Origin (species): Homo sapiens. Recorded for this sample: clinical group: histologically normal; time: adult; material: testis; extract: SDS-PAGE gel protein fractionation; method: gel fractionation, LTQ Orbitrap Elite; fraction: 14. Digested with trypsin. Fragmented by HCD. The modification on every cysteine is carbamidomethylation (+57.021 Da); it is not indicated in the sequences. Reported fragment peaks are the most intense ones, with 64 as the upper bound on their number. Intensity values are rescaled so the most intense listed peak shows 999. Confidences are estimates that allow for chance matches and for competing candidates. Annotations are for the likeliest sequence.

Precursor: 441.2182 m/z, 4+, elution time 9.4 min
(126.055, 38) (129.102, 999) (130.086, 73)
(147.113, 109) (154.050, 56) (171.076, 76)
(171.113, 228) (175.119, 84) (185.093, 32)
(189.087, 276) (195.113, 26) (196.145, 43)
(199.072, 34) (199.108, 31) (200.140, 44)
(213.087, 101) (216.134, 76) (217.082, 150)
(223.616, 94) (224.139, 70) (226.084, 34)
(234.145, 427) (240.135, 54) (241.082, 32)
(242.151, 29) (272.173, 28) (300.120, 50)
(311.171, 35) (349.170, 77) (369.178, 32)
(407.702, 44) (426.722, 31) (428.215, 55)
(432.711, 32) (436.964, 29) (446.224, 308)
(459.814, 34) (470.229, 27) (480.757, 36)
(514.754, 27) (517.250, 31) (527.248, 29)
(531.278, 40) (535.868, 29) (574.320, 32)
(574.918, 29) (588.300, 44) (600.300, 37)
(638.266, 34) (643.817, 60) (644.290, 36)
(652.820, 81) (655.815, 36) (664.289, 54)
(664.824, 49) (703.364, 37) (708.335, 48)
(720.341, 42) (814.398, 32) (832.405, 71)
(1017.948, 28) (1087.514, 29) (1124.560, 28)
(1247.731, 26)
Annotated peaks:
147.113,y1
234.145,y2
349.170,y3
446.224,y4
223.616,y4^2
574.320,y5
703.364,y6
832.405,y7
480.757,y8^2
531.278,y9^2
588.300,y10^2
652.820,y11^2
242.151,b2
129.102,y1-18
130.086,y1-17
216.134,y2-18
428.215,y4-18
814.398,y7-18
407.702,y7-18^2
643.817,y11-18^2
708.335,y12-18^2
224.139,b2-18
311.171,b3-18
436.964,p-17^4
300.120,internal-PDS
First choice: [+42.0106]-AKSEENTKEEKPDSK
Assignment confidence: 0.99
Other candidates: n/a
Molecular formula: C72H120N20O31; Calculated mass: 1760.8428 Da; Error: +0.5 ppm; Matched intensity: 59%; Cleavages seen: 12 of 14; Measured neutral mass: 1760.844 Da